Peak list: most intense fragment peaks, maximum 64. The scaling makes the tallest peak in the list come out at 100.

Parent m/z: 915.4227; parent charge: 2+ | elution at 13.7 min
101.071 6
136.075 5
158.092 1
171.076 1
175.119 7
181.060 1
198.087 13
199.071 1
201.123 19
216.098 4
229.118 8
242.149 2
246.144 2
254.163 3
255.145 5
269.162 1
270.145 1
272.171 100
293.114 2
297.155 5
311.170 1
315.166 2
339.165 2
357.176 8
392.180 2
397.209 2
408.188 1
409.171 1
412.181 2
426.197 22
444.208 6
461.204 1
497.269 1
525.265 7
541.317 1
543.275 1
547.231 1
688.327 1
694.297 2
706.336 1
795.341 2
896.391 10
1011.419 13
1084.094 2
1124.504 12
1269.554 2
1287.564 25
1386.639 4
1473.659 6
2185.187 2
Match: DIQSVYLDTTFC(+57.02)DPR (high, 99%)
Modifications: carbamidomethylation on C12 | Formula: C79H120N20O28S | Theoretical neutral mass: 1828.8302 Da | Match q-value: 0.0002
Peak annotations:
- y1, 175.119
- y2, 272.171
- y4, 547.231
- y5, 694.297
- y6, 795.341
- y7, 896.391
- y8, 1011.419
- y9, 1124.504
- y10, 1287.564
- y11, 1386.639
- y12, 1473.659
- b2, 229.118
- b3, 357.176
- b4, 444.208
- b5, 543.275
- b6, 706.336
- y1-NH3, 158.092
- y2-H2O, 254.163
- y2-NH3, 255.145
- y10-H2O, 1269.554
- b3-H2O, 339.165
- b4-H2O, 426.197
- b5-H2O, 525.265
- b6-H2O, 688.327
- a2, 201.123
- int(QS-H2O), 198.087
- int(QS), 216.098
- int(IQ), 242.149
- int(QSV-H2O), 297.155
- int(QSV), 315.166
- int(YLD), 392.180
- immonium Q, 101.071
- immonium Y, 136.075

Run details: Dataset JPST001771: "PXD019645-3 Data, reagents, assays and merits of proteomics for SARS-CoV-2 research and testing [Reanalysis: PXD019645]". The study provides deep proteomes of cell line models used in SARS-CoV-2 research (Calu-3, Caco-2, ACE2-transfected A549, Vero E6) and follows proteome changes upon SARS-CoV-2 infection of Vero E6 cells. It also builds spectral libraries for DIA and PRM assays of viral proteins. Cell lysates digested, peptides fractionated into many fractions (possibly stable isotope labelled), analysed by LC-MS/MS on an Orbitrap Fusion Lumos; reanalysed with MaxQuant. Conditions of this sample: material: cells. Proteins were digested with trypsin. The experiment used Orbitrap Fusion Lumos as its mass spectrometer.